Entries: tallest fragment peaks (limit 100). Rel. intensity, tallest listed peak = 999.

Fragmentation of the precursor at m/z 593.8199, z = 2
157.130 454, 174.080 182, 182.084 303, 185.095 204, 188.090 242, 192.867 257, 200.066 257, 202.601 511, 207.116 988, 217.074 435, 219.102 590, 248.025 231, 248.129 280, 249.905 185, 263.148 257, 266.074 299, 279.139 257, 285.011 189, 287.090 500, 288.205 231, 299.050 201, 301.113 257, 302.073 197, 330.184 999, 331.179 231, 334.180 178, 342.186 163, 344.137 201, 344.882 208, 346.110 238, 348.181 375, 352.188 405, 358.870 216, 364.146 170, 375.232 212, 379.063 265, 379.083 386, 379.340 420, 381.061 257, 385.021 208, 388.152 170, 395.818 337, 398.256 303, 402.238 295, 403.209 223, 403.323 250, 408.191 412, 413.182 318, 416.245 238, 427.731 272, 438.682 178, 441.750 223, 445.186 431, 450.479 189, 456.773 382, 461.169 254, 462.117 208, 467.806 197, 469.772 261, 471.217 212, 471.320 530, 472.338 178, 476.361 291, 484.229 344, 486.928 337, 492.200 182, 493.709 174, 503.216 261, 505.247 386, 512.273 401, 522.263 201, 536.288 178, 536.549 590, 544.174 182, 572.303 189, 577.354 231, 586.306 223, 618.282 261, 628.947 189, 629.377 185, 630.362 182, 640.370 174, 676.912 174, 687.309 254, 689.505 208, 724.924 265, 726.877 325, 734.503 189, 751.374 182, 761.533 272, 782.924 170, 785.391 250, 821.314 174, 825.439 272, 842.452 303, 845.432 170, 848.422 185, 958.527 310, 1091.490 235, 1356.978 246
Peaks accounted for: y(2)+ 288.205, y(3)+ 402.238, y(5)+ 629.377, y(8)+ 958.527, b(3)+ 344.137, b(4)+ 445.186, b(7)+ 785.391
First choice: VEDTLNLNLR
Assignment confidence: 0.90
Formula: C50H87N15O18; Calculated monoisotopic mass: 1185.6354 Da; Error: -8.5 ppm; Bonds covered: 6 of 9; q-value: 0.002; Neutral mass: 1185.625 Da; Stretches of unproven order: V1-E2, N6-L7, L9-R10

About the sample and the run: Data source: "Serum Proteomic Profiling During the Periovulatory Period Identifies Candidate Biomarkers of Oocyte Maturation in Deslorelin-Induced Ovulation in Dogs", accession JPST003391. Experimental condition: organism: Canis lupus familiaris; material: serum; health: anestrus female, estrus induced; treatment: deslorelin implant; dose: 4.7 mg subcutaneous; method: nanoLC-MS/MS, Q-TOF impact II, positive mode, label-free. Proteolytic enzyme: trypsin.